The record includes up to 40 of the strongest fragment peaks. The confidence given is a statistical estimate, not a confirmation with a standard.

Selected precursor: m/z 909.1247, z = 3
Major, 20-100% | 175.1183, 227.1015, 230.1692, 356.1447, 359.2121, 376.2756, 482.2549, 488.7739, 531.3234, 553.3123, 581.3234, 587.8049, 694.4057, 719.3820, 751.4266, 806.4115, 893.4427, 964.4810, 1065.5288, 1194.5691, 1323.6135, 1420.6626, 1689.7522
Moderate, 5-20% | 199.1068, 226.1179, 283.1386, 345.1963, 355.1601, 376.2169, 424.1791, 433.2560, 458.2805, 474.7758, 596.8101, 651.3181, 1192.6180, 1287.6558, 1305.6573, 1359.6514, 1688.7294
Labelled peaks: 175.1183 [y1+], 719.3820 [y6+], 806.4115 [y7+], 893.4427 [y8+], 964.4810 [y9+], 1065.5288 [y10+], 1194.5691 [y11+], 1323.6135 [y12+], 1420.6626 [y13+], 345.1963 [b1+], 482.2549 [b2+], 581.3234 [b3+], 694.4057 [b4+], 751.4266 [b5+], 376.2169 [b5++], 488.7739 [b7++], 1192.6180 [b9+], 596.8101 [b9++], 587.8049 [b9-H2O++], 199.1068 [internal PE-CO], 226.1179 [internal PQ], 227.1015 [internal PE], 283.1386 [internal GPQ], 355.1601 [internal PQE], 356.1447 [internal PEE], 230.1692 [cleaved tag]
First choice: [TMT6plex]-DHVLGPQESLPEETASSPFTQAR - 0.99
PTMs: a TMT 6/10/11-plex tag on the N-terminus | Precursor error: -1.3 ppm | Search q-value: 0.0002 | Organism: Mus musculus | Observed mass: 2724.352 Da | Stretches of unproven order: P6-Q7, E8-S9, P18-A22

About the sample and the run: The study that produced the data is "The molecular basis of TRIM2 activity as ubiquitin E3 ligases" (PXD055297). Species listed for the study: Homo sapiens and Mus musculus. Recorded for this sample: method: TMT isobaric labelling, high pH reversed-phase fractionation, nanoLC-MS/MS DDA; fraction: fraction 7. Enzymatic digestion was performed using trypsin. The data were collected using HCD fragmentation.